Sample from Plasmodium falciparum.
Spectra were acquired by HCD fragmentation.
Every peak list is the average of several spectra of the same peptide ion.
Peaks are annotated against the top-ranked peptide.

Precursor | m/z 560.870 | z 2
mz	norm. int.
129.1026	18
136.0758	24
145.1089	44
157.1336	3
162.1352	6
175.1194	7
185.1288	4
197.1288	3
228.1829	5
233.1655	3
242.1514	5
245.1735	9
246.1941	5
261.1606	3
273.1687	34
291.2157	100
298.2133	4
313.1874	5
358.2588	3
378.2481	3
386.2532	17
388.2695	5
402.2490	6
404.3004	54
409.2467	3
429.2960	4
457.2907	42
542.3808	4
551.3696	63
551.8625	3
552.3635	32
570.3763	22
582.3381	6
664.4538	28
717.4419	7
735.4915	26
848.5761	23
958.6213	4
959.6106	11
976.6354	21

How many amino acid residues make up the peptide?
A total of 7 residues.

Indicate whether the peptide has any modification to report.
Yes, list an iTRAQ 4-plex tag on the N-terminus and an iTRAQ 4-plex tag on K7.

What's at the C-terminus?
Lysine, written K.

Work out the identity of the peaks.
291.22 = y1 | 404.30 = y2 | 551.37 = y3 | 664.45 = y4 | 735.49 = y5 | 848.58 = y6 | 273.17 = b1 | 386.25 = b2 | 457.29 = b3 | 570.38 = b4 | 717.44 = b5 | 245.17 = a1 | 358.26 = a2 | 429.30 = a3 | 542.38 = a4 | 551.86 = precursor-H2O 2+ | 552.36 = precursor-NH3 2+ | 157.13 = internal-LA-CO | 185.13 = internal-LA | 233.17 = internal-IF-CO | 261.16 = internal-IF | 298.21 = internal-LAI | 145.11 = whole tag

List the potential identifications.
[iTRAQ4plex]-QLAIFLK[iTRAQ4plex]
How sure: 99%

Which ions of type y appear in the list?
y1, y2, y3, y4, y5 and y6.

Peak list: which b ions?
b1, b2, b3, b4 and b5.

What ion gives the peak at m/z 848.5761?
Identity of m/z 848.5761: y6 - the last 6 residues (LAIFLK), charge 1+.